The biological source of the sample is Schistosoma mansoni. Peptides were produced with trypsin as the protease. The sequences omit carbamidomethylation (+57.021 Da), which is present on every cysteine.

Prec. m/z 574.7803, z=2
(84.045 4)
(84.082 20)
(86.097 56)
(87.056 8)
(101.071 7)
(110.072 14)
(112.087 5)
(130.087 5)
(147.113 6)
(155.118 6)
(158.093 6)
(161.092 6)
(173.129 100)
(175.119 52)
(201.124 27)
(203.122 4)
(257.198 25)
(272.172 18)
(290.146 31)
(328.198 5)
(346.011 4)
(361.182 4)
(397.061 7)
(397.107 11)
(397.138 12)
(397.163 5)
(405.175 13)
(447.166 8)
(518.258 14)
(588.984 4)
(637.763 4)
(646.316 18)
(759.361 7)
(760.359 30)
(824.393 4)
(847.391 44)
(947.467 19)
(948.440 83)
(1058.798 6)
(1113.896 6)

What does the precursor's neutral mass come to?
It comes to 1147.546 Da, via (m/z − 1.00728) × 2.

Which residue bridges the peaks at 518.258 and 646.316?
gap=128.058; residue=glutamine (Q); residue mass=128.059

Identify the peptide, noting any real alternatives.
* SLTSNQIDDR | 99%

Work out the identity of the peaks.
Q-NH3 immonium 84.045 | L/I immonium 86.097 | N immonium 87.056 | Q immonium 101.071 | R-NH3 immonium 112.087 | y1-NH3 158.093 | a2 173.129 | y1 175.119 | b2 201.124 | y2 290.146 | y3 405.175 | y4 518.258 | y5 646.316 | y6 760.359 | y7 847.391 | y8 948.440

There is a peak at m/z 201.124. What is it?
Peak m/z 201.124 -> b2: the first 2 residues (SL), charge 1+.

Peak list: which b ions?
b2.

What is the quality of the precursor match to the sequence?
We calculate m/z 574.7807, so the error is -0.8 ppm.

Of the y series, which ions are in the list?
y1, y2, y3, y4, y5, y6, y7 and y8.